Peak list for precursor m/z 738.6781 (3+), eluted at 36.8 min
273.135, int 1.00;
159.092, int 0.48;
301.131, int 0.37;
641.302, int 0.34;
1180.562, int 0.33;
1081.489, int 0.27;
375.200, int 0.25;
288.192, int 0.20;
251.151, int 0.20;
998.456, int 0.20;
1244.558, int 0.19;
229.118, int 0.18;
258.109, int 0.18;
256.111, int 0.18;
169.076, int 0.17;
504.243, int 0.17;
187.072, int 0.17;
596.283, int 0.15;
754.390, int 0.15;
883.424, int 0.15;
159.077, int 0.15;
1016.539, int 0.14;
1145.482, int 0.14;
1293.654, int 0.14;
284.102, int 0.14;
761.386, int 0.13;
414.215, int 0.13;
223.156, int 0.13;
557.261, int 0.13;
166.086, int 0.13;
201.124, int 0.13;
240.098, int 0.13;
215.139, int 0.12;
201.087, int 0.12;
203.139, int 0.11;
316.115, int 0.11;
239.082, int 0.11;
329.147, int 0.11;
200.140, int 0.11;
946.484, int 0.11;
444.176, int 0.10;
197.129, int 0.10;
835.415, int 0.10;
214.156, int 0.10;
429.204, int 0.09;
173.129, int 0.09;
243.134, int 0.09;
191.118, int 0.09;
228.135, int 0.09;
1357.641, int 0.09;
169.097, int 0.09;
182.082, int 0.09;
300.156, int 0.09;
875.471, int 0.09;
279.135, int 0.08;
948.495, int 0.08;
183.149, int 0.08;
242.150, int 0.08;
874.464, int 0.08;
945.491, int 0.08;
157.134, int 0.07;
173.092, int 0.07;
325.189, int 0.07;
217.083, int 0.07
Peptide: NWLDAEQIVM(ox)DEIHEARE (very high, 99%)
Modified residues: oxidation on M10
Formula: C94H144N26O34S
Precursor mass error: +3.0 ppm
Intensity explained: 50%
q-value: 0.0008
Source protein: DUF2934 domain-containing protein (NITMOv2_3827, A0A0K2GGZ9)
Position in protein: 53-70
Termini: one end was not made by the enzyme
Labelled peaks: 273.14 is a2, 159.09 is W immonium, 301.13 is b2, 641.30 is y5, 1180.56 is y10-CH4SO, 1081.49 is y9-CH4SO, 375.20 is y3, 998.46 is y8, 1244.56 is y10, 504.24 is y4, 754.39 is y6, 883.42 is y7, 1145.48 is y9, 1293.65 is y11-CH4SO, 284.10 is b2-NH3, 414.22 is b3, 316.12 is internal DAE, 329.15 is internal AEQ, 444.18 is internal DAEQ, 1357.64 is y11, 300.16 is internal LDA

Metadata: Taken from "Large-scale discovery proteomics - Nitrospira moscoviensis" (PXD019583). The material is from Nitrospira moscoviensis. The sample: strain: M-1; genome: NZ_CP011801.1; material: cells; medium: NOB mineral salts medium with nitrite; setting: membrane bioreactor, steady state; extract: membrane protein fraction (DDM solubilised). The digest was prepared with chymotrypsin. Instrument of acquisition: Q Exactive.